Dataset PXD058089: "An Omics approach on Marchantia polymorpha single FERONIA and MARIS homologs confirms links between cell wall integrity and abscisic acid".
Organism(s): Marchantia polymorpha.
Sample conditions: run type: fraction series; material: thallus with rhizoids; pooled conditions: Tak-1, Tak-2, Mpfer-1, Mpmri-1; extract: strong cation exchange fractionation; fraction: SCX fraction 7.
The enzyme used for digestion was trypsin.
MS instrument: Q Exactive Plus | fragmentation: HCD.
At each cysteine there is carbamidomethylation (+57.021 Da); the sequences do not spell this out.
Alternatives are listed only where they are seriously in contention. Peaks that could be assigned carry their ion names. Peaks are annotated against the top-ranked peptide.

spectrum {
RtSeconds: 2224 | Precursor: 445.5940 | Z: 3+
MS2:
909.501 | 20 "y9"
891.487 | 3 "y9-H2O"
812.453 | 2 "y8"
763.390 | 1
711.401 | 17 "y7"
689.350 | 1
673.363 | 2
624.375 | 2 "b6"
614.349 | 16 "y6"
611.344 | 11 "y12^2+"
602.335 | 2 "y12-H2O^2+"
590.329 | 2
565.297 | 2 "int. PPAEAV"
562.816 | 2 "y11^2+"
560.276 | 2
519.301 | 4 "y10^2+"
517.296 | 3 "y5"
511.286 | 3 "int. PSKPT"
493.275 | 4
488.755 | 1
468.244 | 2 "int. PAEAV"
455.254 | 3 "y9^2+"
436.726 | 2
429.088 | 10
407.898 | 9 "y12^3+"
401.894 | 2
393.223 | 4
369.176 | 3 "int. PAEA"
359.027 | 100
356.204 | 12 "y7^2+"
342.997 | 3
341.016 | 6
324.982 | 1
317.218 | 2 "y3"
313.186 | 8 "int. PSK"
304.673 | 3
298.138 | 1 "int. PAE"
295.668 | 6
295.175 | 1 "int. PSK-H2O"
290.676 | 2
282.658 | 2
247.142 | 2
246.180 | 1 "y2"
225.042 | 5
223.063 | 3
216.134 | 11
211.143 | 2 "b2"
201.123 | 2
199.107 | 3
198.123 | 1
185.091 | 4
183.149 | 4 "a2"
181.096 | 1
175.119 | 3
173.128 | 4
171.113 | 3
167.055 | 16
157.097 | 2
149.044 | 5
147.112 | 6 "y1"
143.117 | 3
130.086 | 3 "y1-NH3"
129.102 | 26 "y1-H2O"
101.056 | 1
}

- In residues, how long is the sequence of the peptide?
  Residues: 13.

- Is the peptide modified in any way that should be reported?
  Modifications to report: none.

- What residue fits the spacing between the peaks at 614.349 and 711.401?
  A difference of 97.052 is observed; it matches proline (P), residue mass 97.053.

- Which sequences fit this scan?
  LPSKPTPPAEAVK
Confidence in the match: very strong, 99%